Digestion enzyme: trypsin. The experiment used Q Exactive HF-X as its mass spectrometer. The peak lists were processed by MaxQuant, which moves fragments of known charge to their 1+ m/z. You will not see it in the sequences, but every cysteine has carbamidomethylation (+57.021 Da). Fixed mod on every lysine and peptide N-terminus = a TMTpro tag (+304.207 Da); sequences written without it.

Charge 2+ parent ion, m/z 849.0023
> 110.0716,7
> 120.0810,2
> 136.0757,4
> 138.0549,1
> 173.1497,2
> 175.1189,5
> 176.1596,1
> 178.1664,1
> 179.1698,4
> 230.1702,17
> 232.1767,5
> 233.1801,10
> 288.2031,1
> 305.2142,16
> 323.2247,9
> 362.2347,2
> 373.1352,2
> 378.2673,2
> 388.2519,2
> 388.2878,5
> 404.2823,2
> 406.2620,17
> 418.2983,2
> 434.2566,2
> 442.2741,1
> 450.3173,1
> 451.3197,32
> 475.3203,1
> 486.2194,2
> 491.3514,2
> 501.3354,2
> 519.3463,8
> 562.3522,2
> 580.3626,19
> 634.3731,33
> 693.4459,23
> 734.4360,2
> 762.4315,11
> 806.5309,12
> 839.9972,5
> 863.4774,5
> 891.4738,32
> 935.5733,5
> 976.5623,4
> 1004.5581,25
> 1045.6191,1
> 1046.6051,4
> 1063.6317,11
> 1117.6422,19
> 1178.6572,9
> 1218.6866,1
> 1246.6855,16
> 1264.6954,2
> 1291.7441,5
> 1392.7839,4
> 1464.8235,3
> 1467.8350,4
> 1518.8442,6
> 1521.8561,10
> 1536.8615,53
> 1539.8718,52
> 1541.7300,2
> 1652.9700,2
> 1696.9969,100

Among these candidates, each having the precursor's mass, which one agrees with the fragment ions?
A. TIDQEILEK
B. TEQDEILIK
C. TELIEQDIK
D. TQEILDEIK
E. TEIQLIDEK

Select A (TIDQEILEK).

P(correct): 99%
Interpreted peaks: 305.21 is whole tag, 373.14 is int DQE, 378.27 is a1, 406.26 is b1, 451.32 is y1, 486.22 is int IDQE, 491.35 is a2, 501.34 is b2-H2O, 519.35 is b2, 562.35 is y2-H2O, 580.36 is y2, 634.37 is b3, 693.45 is y3, 734.44 is a4, 762.43 is b4, 806.53 is y4, 840.00 is p-H2O²⁺, 863.48 is a5, 891.47 is b5, 935.57 is y5, 976.56 is a6, 1004.56 is b6, 1045.62 is y6-H2O, 1046.61 is y6-NH3, 1063.63 is y6, 1117.64 is b7, 1178.66 is y7, 1218.69 is a8, 1246.69 is b8, 1291.74 is y8, 1697.00 is p